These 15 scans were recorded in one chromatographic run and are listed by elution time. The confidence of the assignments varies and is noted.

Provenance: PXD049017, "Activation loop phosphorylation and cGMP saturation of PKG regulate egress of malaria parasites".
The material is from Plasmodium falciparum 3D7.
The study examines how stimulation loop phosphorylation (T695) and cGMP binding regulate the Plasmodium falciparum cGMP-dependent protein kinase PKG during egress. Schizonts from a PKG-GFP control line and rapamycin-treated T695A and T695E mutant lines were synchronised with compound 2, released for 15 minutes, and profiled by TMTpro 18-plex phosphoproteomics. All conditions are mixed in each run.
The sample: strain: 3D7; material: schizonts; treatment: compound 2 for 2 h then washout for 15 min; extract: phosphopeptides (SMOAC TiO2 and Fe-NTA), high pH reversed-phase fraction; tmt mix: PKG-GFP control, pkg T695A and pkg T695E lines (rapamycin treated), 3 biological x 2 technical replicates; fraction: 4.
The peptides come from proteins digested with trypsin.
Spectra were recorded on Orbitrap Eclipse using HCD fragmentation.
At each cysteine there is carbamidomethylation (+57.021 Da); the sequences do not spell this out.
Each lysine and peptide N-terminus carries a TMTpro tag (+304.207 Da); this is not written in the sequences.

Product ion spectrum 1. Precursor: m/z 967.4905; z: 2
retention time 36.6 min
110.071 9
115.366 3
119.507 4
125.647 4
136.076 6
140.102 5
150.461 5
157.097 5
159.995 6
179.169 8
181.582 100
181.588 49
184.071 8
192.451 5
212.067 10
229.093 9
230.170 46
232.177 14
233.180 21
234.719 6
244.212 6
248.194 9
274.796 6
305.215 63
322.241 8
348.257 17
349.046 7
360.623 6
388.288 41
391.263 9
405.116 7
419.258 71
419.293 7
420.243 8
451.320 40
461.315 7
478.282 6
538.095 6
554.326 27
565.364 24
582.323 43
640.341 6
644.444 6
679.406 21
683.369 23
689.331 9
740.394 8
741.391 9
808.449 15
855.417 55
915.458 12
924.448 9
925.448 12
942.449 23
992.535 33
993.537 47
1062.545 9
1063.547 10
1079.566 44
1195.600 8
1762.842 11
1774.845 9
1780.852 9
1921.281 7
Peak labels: 136.076 immonium Y; 229.093 int(NN); 305.215 intact tag; 391.263 a1; 419.258 b1; 451.320 y1; 554.326 a2; 565.364 y2; 582.323 b2; 679.406 y3; 683.369 b3; 740.394 b4; 808.449 y4; 855.417 b5; 924.448 b6-H2O; 942.449 b6; 992.535 y6; 1062.545 y7-NH3; 1063.547 y7-NH3 13C; 1079.566 y7
Assignment: NYTGN[+0.9840]SPSENNK (probable)

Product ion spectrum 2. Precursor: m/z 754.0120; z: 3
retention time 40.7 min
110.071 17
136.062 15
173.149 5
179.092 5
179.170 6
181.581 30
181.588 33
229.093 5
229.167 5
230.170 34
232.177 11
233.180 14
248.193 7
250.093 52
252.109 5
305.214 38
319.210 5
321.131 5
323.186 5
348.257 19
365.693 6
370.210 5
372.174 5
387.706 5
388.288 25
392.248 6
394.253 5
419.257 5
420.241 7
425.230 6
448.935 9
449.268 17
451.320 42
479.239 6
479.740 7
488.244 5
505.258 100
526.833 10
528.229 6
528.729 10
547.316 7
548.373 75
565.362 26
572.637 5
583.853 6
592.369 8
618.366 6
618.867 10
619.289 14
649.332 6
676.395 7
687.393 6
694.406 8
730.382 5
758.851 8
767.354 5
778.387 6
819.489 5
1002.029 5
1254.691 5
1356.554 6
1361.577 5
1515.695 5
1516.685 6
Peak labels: 305.214 intact tag; 323.186 b3-H3PO4++; 372.174 b3++; 387.706 b4-H3PO4++; 392.248 a1; 420.241 b1; 451.320 y1; 528.229 b6-H3PO4++; 528.729 b6-H3PO4++ 13C; 548.373 y2; 758.851 y10++; 1516.685 y10
Assignment: DRS[+79.9663]ENS[+79.9663]VENTDPK via the M+1 peak (uncertain); else DRS[+79.9663]ENSVENT[+79.9663]DPK via the M+1 peak (outside chance)
Same sequence; the site is what is uncertain.

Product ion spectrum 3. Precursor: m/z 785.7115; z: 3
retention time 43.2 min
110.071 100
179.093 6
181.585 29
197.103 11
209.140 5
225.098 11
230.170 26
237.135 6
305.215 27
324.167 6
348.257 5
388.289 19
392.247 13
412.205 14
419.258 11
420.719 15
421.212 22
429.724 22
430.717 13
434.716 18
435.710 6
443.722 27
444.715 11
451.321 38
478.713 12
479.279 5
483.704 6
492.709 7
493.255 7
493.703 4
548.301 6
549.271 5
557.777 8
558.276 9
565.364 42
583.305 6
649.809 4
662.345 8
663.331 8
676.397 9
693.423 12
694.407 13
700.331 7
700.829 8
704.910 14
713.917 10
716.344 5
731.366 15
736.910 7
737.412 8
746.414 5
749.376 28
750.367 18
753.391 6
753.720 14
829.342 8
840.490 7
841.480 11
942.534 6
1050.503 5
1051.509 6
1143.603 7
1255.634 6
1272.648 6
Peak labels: 110.071 immonium H; 197.103 int(SH-CO); 209.140 int(HV-CO); 225.098 int(SH); 237.135 int(HV); 305.215 intact tag; 324.167 int(SHV); 392.247 b1; 443.722 b6-H3PO4++; 451.321 y1; 479.279 b2; 483.704 b6-H2O++; 492.709 b6++; 493.255 b7-H3PO4++; 548.301 b3-H3PO4; 557.777 b8-H3PO4++; 558.276 b8-H3PO4++ 13C; 565.364 y2; 662.345 b4-H3PO4; 676.397 y3-NH3; 693.423 y3; 749.376 b5-H3PO4; 829.342 b5-H2O; 840.490 y4; 1143.603 y7; 1272.648 y8
Assignment: SSS[+79.9663]NSHVESN[+0.9840]TFQNK (uncertain); else SSS[+79.9663]NSHVESNTFQ[+0.9840]NK (outside chance)

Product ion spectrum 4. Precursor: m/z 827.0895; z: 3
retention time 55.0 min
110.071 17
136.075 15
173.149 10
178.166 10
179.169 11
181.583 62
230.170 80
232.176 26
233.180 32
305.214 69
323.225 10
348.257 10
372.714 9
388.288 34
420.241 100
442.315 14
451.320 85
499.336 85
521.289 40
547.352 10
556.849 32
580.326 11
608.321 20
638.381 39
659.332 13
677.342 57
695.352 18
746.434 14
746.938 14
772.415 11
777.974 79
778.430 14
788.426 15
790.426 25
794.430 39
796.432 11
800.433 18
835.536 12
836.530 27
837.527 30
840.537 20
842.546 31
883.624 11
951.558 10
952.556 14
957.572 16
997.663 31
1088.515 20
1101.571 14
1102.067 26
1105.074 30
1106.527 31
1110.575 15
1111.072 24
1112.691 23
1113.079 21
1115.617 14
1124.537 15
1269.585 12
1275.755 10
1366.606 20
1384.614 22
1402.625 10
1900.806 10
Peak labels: 136.075 immonium Y; 305.214 intact tag; 420.241 b1; 442.315 y2++; 451.320 y1; 499.336 y3++; 521.289 b2; 556.849 y4++; 580.326 a3; 608.321 b3; 677.342 b4-H2O; 695.352 b4; 790.426 b5-H2O; 794.430 p-H3PO4+++; 883.624 y2; 997.663 y3; 1106.527 b8-H2O; 1112.691 y4; 1124.537 b8
Assignment: DTSSISNDY[+79.9663]N[+0.9840]NKK (favoured)

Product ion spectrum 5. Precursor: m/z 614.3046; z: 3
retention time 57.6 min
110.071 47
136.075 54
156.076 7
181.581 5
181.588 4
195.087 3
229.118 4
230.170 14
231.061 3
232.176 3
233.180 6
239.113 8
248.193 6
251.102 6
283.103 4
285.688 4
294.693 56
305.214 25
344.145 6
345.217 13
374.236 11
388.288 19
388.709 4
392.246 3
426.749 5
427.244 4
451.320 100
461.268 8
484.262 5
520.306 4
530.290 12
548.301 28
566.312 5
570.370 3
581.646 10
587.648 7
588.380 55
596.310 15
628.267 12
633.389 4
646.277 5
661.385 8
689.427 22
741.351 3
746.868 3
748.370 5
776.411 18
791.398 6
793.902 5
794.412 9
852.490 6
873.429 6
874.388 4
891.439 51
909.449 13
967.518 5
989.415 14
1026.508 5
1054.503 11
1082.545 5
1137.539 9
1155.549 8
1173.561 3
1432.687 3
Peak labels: 110.071 immonium H; 136.075 immonium Y; 229.118 int(LD); 231.061 int(DD); 239.113 int(TH); 294.693 y2++; 305.214 intact tag; 344.145 int(LDD); 345.217 y3++; 392.246 b1; 426.749 y4++; 451.320 y1; 461.268 b2-H3PO4; 484.262 y5++; 548.301 b3-H3PO4; 570.370 y2-H2O; 581.646 p-H3PO4+++; 588.380 y2; 628.267 b3-H2O; 646.277 b3; 661.385 b4-H3PO4; 689.427 y3; 741.351 b4-H2O; 776.411 b5-H3PO4; 852.490 y4; 874.388 b5; 891.439 b6-H3PO4; 967.518 y5; 989.415 b6; 1054.503 b7-H3PO4; 1082.545 y6; 1155.549 b8-H3PO4
Assignment: SS[+79.9663]SLDDYTHK (favoured); else S[+79.9663]SSLDDYTHK (outside chance); else SSS[+79.9663]LDDYTHK (outside chance)
Same sequence; the site is what is uncertain.

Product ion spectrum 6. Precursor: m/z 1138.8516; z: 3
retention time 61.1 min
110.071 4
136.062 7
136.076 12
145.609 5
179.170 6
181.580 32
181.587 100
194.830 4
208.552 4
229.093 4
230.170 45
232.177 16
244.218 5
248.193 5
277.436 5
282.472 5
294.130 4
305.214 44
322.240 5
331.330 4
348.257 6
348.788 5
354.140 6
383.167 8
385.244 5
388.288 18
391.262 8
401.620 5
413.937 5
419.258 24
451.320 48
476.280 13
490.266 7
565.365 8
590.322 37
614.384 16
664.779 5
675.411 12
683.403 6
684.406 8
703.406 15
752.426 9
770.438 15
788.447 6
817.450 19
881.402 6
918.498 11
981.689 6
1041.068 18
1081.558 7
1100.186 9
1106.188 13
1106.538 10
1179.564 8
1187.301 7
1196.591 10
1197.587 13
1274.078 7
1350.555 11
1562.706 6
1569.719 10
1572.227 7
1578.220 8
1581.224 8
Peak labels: 136.076 immonium Y; 305.214 intact tag; 391.262 a1; 419.258 b1; 451.320 y1; 476.280 b2; 590.322 b3; 614.384 y2; 675.411 a4; 683.403 y3-H3PO4; 684.406 y3-H3PO4 13C; 703.406 b4; 770.438 y4-H3PO4; 817.450 b5; 918.498 b6; 1081.558 b7; 1179.564 b8-NH3; 1196.591 b8; 1197.587 b8 13C
Assignment: NGNINTYDAYNERENTQEDSS[+79.9663]YK via the M+1 peak (favoured); else NGNINTYDAYNERENTQEDS[+79.9663]SYK via the M+1 peak (outside chance); else NGNINTYDAYNERENT[+79.9663]QEDSSYK via the M+1 peak (outside chance)
Same sequence; the site is what is uncertain.

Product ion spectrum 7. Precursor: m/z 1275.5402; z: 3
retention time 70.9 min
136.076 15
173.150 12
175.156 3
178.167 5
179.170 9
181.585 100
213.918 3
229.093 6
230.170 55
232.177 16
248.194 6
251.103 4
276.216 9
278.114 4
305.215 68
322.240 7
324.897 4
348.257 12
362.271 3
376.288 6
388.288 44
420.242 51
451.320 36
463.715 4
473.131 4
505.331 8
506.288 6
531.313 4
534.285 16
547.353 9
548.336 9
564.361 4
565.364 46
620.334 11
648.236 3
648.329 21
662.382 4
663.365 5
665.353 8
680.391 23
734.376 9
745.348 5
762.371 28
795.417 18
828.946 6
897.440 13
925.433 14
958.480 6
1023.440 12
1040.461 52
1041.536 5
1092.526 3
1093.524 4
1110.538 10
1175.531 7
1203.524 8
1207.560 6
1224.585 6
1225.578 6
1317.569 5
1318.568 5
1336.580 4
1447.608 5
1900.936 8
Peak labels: 136.076 immonium Y; 229.093 int(NN); 278.114 int(NY); 305.215 intact tag; 420.242 b1; 451.320 y1; 506.288 a2; 534.285 b2; 547.353 y2-H2O; 548.336 y2-NH3; 565.364 y2; 620.334 a3; 648.329 b3; 662.382 y3-H2O; 663.365 y3-NH3; 680.391 y3; 734.376 a4; 745.348 b4-NH3; 762.371 b4; 795.417 y4; 897.440 a5; 925.433 b5; 958.480 y5; 1023.440 b6-NH3; 1040.461 b6; 1175.531 a7; 1203.524 b7; 1317.569 b8; 1318.568 b8 13C
Assignment: DNNNYDYNENS[+79.9663]YDKNS[+79.9663]M[+15.9949]YDDNK via the M+1 peak (uncertain); else DNNNYDYNENSY[+79.9663]DKNS[+79.9663]M[+15.9949]YDDNK via the M+1 peak (outside chance); else DNNNYDYNENS[+79.9663]Y[+79.9663]DKNSM[+15.9949]YDDNK via the M+1 peak (outside chance)
Same sequence; the site is what is uncertain.

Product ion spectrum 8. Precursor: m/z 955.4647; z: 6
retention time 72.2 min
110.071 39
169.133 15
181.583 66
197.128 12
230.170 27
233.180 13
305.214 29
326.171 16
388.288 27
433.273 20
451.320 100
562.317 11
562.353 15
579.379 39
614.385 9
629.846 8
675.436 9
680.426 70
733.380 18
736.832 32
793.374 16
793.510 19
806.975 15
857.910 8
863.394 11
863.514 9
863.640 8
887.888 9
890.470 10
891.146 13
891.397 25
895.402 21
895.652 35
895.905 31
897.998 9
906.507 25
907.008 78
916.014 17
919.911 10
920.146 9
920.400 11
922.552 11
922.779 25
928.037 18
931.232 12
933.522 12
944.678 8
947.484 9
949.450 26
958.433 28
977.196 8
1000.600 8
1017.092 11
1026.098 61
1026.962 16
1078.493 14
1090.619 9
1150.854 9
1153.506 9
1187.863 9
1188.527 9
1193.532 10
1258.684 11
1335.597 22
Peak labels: 110.071 immonium H; 169.133 int(PV-CO); 197.128 int(PV); 305.214 intact tag; 326.171 int(EPV); 433.273 b1; 451.320 y1; 562.317 b2; 562.353 y2-NH3; 579.379 y2; 675.436 int(ELK); 680.426 y3; 733.380 b4; 736.832 b10++; 793.374 b11++; 793.510 y4; 806.975 y8++; 863.514 y9++; 922.552 y5; 928.037 y10++; 949.450 b6; 958.433 b14++; 1000.600 int(PVELKE); 1017.092 y12-H2O++; 1026.098 y12++; 1026.962 b15++; 1078.493 b7; 1090.619 y13++; 1335.597 b9
Assignment: QEGNTDEQEHIQSDHHDDKS[+79.9663]NGNNEEPVELKEEEITQK via the M+1 peak (uncertain); else QEGNTDEQEHIQSDHHDDKS[+79.9663]N[+0.9840]GNNEEPVELKEEEITQK (outside chance); else QEGNTDEQEHIQSDHHDDKS[+79.9663]NGN[+0.9840]NEEPVELKEEEITQK (outside chance)
The 1 Da shift has two readings: isotope or deamidation.

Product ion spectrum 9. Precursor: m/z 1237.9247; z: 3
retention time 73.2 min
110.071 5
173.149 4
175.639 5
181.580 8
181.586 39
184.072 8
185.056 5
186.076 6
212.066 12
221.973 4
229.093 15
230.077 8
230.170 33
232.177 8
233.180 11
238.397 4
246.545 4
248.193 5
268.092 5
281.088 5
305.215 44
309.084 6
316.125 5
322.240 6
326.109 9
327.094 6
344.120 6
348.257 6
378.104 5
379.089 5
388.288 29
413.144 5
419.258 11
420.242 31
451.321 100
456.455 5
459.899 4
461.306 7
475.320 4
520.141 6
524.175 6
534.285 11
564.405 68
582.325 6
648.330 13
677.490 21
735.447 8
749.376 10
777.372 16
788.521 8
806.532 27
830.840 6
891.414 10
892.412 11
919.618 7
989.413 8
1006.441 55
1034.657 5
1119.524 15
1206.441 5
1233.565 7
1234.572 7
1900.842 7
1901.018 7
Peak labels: 229.093 int(NN); 230.077 int(ND); 305.215 intact tag; 316.125 int(NNS); 344.120 int(NND); 420.242 b1; 451.321 y1; 534.285 b2; 564.405 y2; 648.330 b3; 677.490 y3; 749.376 a4; 777.372 b4; 788.521 y4-H2O; 806.532 y4; 891.414 b5; 892.412 b5 13C; 919.618 y5; 989.413 b6-NH3; 1006.441 b6; 1119.524 b7; 1233.565 b8; 1234.572 b8 13C
Assignment: DNNENDINNTNNNNNNSNNNDNIEILK via the M+2 peak (uncertain); else DNNENDINNTNNNNNNSNNNDN[+0.9840]IEILK via the M+1 peak (outside chance)
The 1 Da shift has two readings: isotope or deamidation.

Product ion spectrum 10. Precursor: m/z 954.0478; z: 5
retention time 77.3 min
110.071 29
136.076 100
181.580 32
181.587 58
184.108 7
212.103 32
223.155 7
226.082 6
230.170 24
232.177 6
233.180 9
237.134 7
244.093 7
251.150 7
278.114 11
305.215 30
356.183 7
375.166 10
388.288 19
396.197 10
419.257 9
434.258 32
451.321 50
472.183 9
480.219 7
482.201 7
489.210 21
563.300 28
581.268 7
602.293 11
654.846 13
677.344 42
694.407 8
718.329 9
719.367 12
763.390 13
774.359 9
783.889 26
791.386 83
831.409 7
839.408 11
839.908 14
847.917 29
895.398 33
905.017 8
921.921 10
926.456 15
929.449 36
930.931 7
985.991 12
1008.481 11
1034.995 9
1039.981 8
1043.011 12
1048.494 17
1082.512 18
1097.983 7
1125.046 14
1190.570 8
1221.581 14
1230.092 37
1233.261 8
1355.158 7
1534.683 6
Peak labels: 110.071 immonium H; 136.076 immonium Y; 184.108 int(PN-CO); 212.103 int(PN); 223.155 int(HI-CO); 226.082 int(EN-H2O); 237.134 int(HV); 244.093 int(EN); 251.150 int(HI); 278.114 int(NY); 305.215 intact tag; 375.166 int(PNY); 434.258 b1; 451.321 y1; 480.219 int(NEHV); 482.201 int(TNEH); 489.210 int(PNYN); 563.300 b2; 602.293 int(PNYNL); 654.846 y8++; 677.344 b3; 694.407 y3; 719.367 y9++; 763.390 a4; 774.359 b4-NH3; 783.889 y10++; 791.386 b4; 839.408 y11-NH3++; 839.908 y11-NH3++ 13C; 847.917 y11++; 929.449 y12++; 985.991 y13++; 1043.011 y14++; 1048.494 b15-H3PO4++; 1082.512 b6; 1190.570 y26+++; 1221.581 y17-NH3++; 1230.092 y17++; 1355.158 y19++
Assignment: EENNYQNS[+79.9663]LTNEHVHIPNYNLYQEENTRNENEK via the M+1 peak (favoured); else EENNYQNSLT[+79.9663]NEHVHIPNYNLYQEENTRNENEK via the M+1 peak (outside chance)
Same sequence; the site is what is uncertain.

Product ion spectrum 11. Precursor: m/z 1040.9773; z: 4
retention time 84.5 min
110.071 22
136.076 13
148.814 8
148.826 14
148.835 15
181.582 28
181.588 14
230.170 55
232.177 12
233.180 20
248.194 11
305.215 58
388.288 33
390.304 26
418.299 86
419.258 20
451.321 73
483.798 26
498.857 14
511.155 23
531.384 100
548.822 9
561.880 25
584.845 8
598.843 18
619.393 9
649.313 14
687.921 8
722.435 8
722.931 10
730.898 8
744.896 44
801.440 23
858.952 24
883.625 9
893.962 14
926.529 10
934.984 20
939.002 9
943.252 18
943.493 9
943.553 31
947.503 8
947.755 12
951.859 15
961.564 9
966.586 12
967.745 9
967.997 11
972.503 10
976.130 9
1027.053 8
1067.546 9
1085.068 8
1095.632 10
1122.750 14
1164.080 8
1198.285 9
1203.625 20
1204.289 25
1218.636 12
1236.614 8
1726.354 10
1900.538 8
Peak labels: 110.071 immonium H; 136.076 immonium Y; 305.215 intact tag; 419.258 b1; 451.321 y1; 483.798 b3++; 498.857 y3++; 561.880 y5-H3PO4++; 598.843 b5++; 619.393 y6-H3PO4++; 687.921 y7-H3PO4++; 744.896 b7++; 801.440 b8++; 858.952 b9++; 883.625 y2; 966.586 b3; 1095.632 b4; 1122.750 y5-H3PO4
Assignment: NKDETYEIDS[+79.9663]T[+79.9663]VENDS[+79.9663]HDGS[+79.9663]LKK (probable)

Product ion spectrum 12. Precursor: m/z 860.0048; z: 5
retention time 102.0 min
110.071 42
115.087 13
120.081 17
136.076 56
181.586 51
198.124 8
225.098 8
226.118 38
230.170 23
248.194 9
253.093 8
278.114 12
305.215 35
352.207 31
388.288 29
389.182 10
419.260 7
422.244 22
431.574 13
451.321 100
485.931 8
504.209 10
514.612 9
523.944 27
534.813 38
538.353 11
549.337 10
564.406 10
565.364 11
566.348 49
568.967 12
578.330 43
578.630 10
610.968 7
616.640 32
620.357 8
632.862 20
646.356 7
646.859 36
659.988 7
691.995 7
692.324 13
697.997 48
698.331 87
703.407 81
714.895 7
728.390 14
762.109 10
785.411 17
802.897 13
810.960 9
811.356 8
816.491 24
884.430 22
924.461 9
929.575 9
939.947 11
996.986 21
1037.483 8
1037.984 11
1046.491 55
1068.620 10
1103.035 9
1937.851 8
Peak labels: 110.071 immonium H; 120.081 immonium F; 136.076 immonium Y; 198.124 int(PQ-CO); 225.098 int(SH); 226.118 int(PQ); 253.093 int(HD); 278.114 int(YN); 305.215 intact tag; 352.207 y3++; 389.182 int(PQY); 431.574 b6+++; 451.321 y1; 485.931 b7+++; 504.209 int(PQYD); 523.944 b8+++; 534.813 b4++; 566.348 y2; 578.330 b5++; 616.640 b10+++; 646.859 b6++; 697.997 b12+++; 698.331 b12+++ 13C; 703.407 y3; 728.390 b7++; 785.411 b8++; 802.897 y11-H3PO4++; 816.491 y4; 884.430 y12-H3PO4++; 924.461 b10++; 929.575 y5; 996.986 y14-H3PO4++; 1037.483 b12-H2O++; 1037.984 b12-NH3++; 1046.491 b12++; 1068.620 b4; 1103.035 b13++
Assignment: SKEDSHYNYDEDLPQYDS[+79.9663]NDDFLIHDK via the M+1 peak (secure)

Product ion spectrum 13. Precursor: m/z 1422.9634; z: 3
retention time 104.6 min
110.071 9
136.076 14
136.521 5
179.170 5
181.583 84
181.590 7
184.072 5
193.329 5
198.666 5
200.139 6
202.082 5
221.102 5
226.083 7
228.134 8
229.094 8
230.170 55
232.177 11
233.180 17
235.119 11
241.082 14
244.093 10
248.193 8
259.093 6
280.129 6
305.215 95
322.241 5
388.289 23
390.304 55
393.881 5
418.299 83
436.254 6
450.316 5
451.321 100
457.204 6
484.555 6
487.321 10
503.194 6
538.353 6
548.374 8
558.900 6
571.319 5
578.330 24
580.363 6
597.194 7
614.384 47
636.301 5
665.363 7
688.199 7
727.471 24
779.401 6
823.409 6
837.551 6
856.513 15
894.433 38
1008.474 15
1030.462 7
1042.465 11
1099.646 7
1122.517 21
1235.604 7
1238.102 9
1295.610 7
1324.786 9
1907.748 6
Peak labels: 136.076 immonium Y; 184.072 int(SN-H2O); 200.139 int(NI-CO); 202.082 int(SN); 228.134 int(NI); 229.094 int(NN); 241.082 int(EE-H2O); 259.093 int(EE); 305.215 intact tag; 390.304 a1; 418.299 b1; 451.321 y1; 457.204 int(DNNI); 503.194 int(NN[+0.9840]IC); 578.330 b2; 614.384 y2; 665.363 b3; 727.471 y3; 779.401 b4; 856.513 y4; 894.433 b5; 1008.474 b6; 1122.517 b7; 1235.604 b8; 1238.102 y17++; 1295.610 y18++
Assignment: ICSNDNNICS[+79.9663]DDNN[+0.9840]ICSEREQMNLEELYK (outside chance); else ICSNDNNICS[+79.9663]DDN[+0.9840]NICSEREQMNLEELYK (outside chance); else ICSNDNNICS[+79.9663]DDNNICSEREQMN[+0.9840]LEELYK (outside chance); else ICSNDNNICS[+79.9663]DDNNICSEREQMNLEELYK via the M+1 peak (outside chance)
The 1 Da shift has two readings: isotope or deamidation.

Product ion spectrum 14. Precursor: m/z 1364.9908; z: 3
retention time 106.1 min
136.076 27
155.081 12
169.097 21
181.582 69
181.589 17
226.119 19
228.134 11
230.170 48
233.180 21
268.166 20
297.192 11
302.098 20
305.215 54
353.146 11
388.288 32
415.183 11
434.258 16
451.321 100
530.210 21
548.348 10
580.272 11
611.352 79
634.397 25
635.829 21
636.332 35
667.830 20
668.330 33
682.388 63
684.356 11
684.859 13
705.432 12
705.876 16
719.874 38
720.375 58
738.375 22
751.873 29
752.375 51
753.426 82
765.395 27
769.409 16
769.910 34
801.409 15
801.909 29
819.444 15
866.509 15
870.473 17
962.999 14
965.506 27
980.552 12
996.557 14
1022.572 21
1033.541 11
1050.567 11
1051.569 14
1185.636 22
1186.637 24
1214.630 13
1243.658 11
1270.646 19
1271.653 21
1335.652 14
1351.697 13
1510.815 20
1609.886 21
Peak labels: 136.076 immonium Y; 226.119 int(GPA); 268.166 int(PAV); 302.098 int(N[+0.9840]GE); 305.215 intact tag; 415.183 int(N[+0.9840]GEL); 451.321 y1; 548.348 b2; 611.352 y2; 634.397 a3; 667.830 b9++; 668.330 b9++ 13C; 682.388 y3; 684.859 y10++; 751.873 b11++; 752.375 b11++ 13C; 753.426 y4; 801.409 b12++; 801.909 b12++ 13C; 866.509 y5; 980.552 y6; 1050.567 b7-CH4SO; 1051.569 b7-CH4SO 13C; 1270.646 b9-CH4SO; 1271.653 b9-CH4SO 13C; 1351.697 y10-NH3
Assignment: SRNAM[+15.9949]AYYGPAVVT[+79.9663]AN[+0.9840]GELDIEASTENIAACK via the M+1 peak (uncertain); else SRNAM[+15.9949]AYYGPAVVTANGELDIEAS[+79.9663]TENIAACK via the M+2 peak (outside chance); else SRNAM[+15.9949]AYYGPAVVTANGELDIEAST[+79.9663]ENIAACK via the M+2 peak (outside chance)

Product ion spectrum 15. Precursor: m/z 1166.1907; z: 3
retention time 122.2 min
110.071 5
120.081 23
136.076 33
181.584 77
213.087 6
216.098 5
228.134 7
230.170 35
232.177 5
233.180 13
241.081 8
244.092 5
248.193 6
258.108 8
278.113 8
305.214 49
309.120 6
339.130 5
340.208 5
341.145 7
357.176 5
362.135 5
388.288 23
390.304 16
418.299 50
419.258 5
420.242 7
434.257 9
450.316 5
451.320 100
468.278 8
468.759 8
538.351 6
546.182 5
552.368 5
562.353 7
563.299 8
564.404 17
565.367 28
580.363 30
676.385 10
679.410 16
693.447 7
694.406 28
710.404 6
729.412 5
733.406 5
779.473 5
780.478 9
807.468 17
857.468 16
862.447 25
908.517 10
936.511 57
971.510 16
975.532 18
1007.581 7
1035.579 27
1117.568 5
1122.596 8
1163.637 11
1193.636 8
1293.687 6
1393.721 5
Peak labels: 120.081 immonium F; 136.076 immonium Y; 216.098 int(TN); 228.134 int(VQ); 244.092 int(NE); 258.108 int(QE); 278.113 int(YN); 305.214 intact tag; 357.176 int(QEV); 390.304 a1; 418.299 b1; 451.320 y1; 562.353 y2-H2O; 565.367 b2; 580.363 y2; 679.410 b3; 694.406 y3; 779.473 a4; 780.478 a4 13C; 807.468 b4; 857.468 y4; 908.517 a5; 936.511 b5; 971.510 y5; 1007.581 a6; 1035.579 b6; 1163.637 b7; 1393.721 b9
Assignment: IFNQEVQETNIS[+79.9663]DYS[+79.9663]EYNYNEK via the M+1 peak (outside chance); else IFNQEVQETNISDY[+79.9663]S[+79.9663]EYNYNEK via the M+1 peak (outside chance); else IFNQEVQETNISDYS[+79.9663]EY[+79.9663]NYNEK via the M+1 peak (outside chance); else IFNQEVQETNIS[+79.9663]DYSEY[+79.9663]NYNEK via the M+1 peak (outside chance)
Same sequence; the site is what is uncertain.